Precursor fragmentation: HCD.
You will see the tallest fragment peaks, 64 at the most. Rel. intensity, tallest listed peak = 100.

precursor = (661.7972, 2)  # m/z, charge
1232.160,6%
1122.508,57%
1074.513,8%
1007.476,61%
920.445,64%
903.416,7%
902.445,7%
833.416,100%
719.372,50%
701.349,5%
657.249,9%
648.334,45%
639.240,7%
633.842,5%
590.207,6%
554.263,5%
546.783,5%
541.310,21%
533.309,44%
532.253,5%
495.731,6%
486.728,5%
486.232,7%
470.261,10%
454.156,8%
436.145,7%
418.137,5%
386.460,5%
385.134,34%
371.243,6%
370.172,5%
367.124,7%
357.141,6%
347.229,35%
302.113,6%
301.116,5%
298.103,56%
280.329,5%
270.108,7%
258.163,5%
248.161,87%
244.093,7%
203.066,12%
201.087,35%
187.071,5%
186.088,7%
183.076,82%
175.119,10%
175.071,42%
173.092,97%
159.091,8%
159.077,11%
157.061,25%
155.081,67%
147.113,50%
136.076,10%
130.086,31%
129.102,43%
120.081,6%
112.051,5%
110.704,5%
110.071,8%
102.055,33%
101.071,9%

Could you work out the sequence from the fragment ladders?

From precursor m/z 661.7972 and charge 2+, the neutral mass comes to 1321.580 Da.

y-ion series, C-terminus onward, starting at 19.018 (water plus a proton):
y1 147.113: +128.095 = K
y2 248.161: +101.048 = T
y3 347.229: +99.068 = V
y4 533.309: +186.080 = W
y5 648.334: +115.025 = D
y6 719.372: +71.038 = A
y7 833.416: +114.044 = N
y8 920.445: +87.029 = S
y9 1007.476: +87.031 = S
y10 1122.508: +115.032 = D
Subtracting the last y ion from MH+: 200.08 = a gap, perhaps A + E

These steps get as far as [200.08 Da]DSSNADWVTK, leaving the gaps open.

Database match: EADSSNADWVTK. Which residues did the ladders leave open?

EA accounts for the 200.08 gap (calc. 200.080).
Peptide mass: 1321.579 Da (calculated).

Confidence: 99%
Fragment ions: a1 = 102.055 | y1-H2O = 129.102 | y1-NH3 = 130.086 | y1 = 147.113 | internal-SS-H2O = 157.061 | internal-AD-CO = 159.077 | imm(W) = 159.091 | a2 = 173.092 | internal-SS = 175.071 | b2-H2O = 183.076 | internal-NA = 186.088 | internal-AD = 187.071 | b2 = 201.087 | internal-DS = 203.066 | y2 = 248.161 | b3-H2O = 298.103 | internal-NAD = 301.116 | internal-DW = 302.113 | y3 = 347.229 | b4-H2O = 385.134 | y9-NH3 2+ = 495.731 | y4 = 533.309 | y5 = 648.334 | b7-H2O = 657.249 | y6 = 719.372 | y7 = 833.416 | y8-H2O = 902.445 | y8-NH3 = 903.416 | y8 = 920.445 | y9 = 1007.476 | y10 = 1122.508